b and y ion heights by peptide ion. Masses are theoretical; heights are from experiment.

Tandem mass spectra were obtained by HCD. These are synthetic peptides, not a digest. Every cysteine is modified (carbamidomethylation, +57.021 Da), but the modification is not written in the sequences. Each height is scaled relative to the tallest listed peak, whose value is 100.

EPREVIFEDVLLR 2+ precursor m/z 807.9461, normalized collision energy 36
175.119 29 y1
288.203 3 y2
383.204 4 b3
401.287 3 y3
500.355 36 y4
512.246 2 b4
615.382 7 y5
694.898 5 y11(2+)
724.399 2 b6
743.425 100 y12(2+)
744.425 42 y6
871.467 4 b7
891.493 12 y7
1000.510 2 b8
1004.578 12 y8
1103.646 7 y9
1115.537 12 b9
1214.605 5 b10
1232.688 10 y10
1327.689 2 b11

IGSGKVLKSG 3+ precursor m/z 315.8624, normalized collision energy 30
163.071 100 y2
171.113 18 b2
291.166 59 y3
316.211 14 y6(2+)
344.721 19 y7(2+)
388.237 28 y8(2+)
404.250 39 y4
416.748 32 y9(2+)
443.261 11 b5
503.319 32 y5
542.330 37 b6
631.414 8 y6
688.435 14 y7

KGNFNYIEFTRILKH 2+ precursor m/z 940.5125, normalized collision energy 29
156.077 57 y1
284.172 5 y2
447.235 10 b4
724.341 10 b6
742.388 10 b12(2+)
767.489 5 y6
798.930 19 b13(2+)
837.425 10 b7
862.978 100 b14(2+)
876.465 14 y14(2+)
914.557 14 y7
1043.600 29 y8
1156.684 29 y9
1319.747 14 y10
1370.685 5 b11
1596.853 14 b13
1724.948 19 b14

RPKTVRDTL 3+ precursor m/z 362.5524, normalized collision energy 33
132.102 36 y1
233.150 13 y2
242.156 12 b4(2+)
254.161 100 b2
369.740 18 b6(2+)
382.256 70 b3
427.254 77 b7(2+)
477.778 15 b8(2+)
483.304 4 b4
504.278 55 y4
582.372 5 b5
603.346 86 y5
704.394 65 y6
832.489 7 y7
929.541 4 y8

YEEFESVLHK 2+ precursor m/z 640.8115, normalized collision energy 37
147.113 18 y1
284.172 100 y2
293.113 100 b2
397.256 43 y3
422.156 22 b3
430.237 3 y7(2+)
496.324 11 y4
569.224 1 b4
583.356 33 y5
712.399 22 y6
859.467 26 y7
988.510 28 y8
1117.552 10 y9

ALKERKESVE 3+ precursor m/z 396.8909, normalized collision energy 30
148.060 100 y1
185.128 16 b2
247.129 4 y2
363.735 4 b6(2+)
428.256 6 b7(2+)
438.725 6 y7(2+)
471.772 80 b8(2+)
502.772 78 y8(2+)
521.306 32 b9(2+)
559.314 39 y9(2+)
747.400 4 y6
855.505 5 b7
876.442 5 y7

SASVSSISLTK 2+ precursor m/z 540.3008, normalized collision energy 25
147.113 3 y1
159.076 31 b2
246.108 17 b3
248.160 4 y2
345.177 7 b4
361.245 2 y3
432.209 3 b5
448.277 8 y4
461.266 8 y9(2+)
496.785 2 y10(2+)
561.361 5 y5
648.393 17 y6
735.425 100 y7
834.493 17 y8
921.525 58 y9

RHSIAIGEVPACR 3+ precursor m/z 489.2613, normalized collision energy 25
175.119 1 y1
247.645 3 b4(2+)
252.123 30 y4(2+)
283.164 10 b5(2+)
301.658 4 y5(2+)
335.150 1 y2
339.706 5 b6(2+)
368.217 10 b7(2+)
381.199 1 b3
406.187 4 y3
432.738 45 b8(2+)
451.232 1 y8(2+)
482.272 8 b9(2+)
494.283 5 b4
503.239 100 y4
565.320 27 b5
566.317 7 b11(2+)
602.308 10 y5
678.405 13 b6
731.350 5 y6
735.426 6 b7
788.372 20 y7
864.469 31 b8
901.456 2 y8
963.537 7 b9

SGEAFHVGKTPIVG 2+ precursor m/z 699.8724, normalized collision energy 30
145.061 19 b2
175.108 36 y2
274.103 42 b3
345.140 39 b4
385.245 69 y4
454.272 28 y9(2+)
486.292 11 y5
492.209 14 b5
507.754 28 b10(2+)
527.806 14 y10(2+)
556.280 64 b11(2+)
563.324 14 y11(2+)
612.822 100 b12(2+)
627.846 6 y12(2+)
629.268 64 b6
662.356 69 b13(2+)
671.409 44 y7
728.336 78 b7
770.477 25 y8
785.358 17 b8
907.536 36 y9
913.453 28 b9
1014.500 39 b10
1054.604 8 y10
1224.637 19 b12

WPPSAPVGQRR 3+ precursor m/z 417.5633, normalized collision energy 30
175.119 7 y1
284.139 3 b2
356.714 6 y6(2+)
392.233 6 y7(2+)
435.749 10 y8(2+)
484.275 100 y9(2+)
532.802 38 y10(2+)
712.421 4 y6
870.490 2 y8

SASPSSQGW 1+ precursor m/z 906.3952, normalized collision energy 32
159.076 4 b2
205.097 15 y1
246.108 10 b3
262.119 12 y2
390.177 11 y3
430.193 7 b5
477.209 9 y4
645.284 7 b7
661.294 100 y6
702.305 7 b8
748.326 20 y7

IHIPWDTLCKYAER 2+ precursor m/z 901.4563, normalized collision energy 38
175.119 12 y1
251.150 100 b2
364.234 38 b3
375.199 2 y3
538.262 3 y4
719.843 6 y11(2+)
776.385 2 y12(2+)
826.388 5 y6
939.472 2 y7
1040.519 22 y8
1155.546 9 y9
1341.626 4 y10
1438.678 52 y11
1551.762 4 y12